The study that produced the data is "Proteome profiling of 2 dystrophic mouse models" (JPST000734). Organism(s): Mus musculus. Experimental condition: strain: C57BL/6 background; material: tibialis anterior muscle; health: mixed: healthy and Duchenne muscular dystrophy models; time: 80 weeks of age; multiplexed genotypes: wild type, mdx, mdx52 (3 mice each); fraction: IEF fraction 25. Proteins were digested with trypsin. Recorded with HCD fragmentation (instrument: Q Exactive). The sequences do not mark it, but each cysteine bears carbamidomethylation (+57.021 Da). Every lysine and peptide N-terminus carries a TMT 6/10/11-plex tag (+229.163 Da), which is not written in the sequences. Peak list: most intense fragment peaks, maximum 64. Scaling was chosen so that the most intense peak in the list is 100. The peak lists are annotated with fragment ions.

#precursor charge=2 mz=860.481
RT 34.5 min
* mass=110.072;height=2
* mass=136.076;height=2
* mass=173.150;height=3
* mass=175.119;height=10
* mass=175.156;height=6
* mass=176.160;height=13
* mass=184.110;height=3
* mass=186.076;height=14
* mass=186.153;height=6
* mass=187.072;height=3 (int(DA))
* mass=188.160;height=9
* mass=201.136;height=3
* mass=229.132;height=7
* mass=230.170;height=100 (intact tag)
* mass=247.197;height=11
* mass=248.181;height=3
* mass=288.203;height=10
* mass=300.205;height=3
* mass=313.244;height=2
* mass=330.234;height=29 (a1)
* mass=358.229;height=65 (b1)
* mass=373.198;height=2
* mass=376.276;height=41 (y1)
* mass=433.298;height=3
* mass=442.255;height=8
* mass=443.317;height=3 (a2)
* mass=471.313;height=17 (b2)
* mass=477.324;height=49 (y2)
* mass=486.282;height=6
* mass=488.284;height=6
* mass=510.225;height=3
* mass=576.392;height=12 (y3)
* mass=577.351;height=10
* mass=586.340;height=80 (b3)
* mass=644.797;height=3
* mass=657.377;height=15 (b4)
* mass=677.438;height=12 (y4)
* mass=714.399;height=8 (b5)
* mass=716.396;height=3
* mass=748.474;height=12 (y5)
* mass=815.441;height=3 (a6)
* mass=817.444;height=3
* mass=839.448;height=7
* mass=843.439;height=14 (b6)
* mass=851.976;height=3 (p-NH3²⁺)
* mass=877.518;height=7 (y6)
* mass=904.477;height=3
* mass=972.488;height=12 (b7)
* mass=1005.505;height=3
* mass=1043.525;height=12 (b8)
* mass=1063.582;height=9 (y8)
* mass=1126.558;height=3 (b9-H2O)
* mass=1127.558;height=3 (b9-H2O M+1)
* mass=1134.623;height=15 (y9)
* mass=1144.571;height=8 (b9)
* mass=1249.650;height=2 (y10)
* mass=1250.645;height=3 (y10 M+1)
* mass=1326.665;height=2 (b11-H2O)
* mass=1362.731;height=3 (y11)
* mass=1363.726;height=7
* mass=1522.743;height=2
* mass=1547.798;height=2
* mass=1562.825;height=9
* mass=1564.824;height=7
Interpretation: QLDAGEEATVTK
Match confidence: 99%
Mods: only the fixed ones; Elemental formula: C68[13C]8H128N16[15N]2O26; Monoisotopic mass: 1718.9456 Da; Share of listed intensity explained: 74%; Backbone bonds with an ion: 11 of 11; From protein: Prolyl 4-hydroxylase subunit alpha-2 (P4ha2, Q60716); Residues: 197-208; Species: Mus musculus; Measured neutral mass: 1718.947 Da; Order taken from the database: none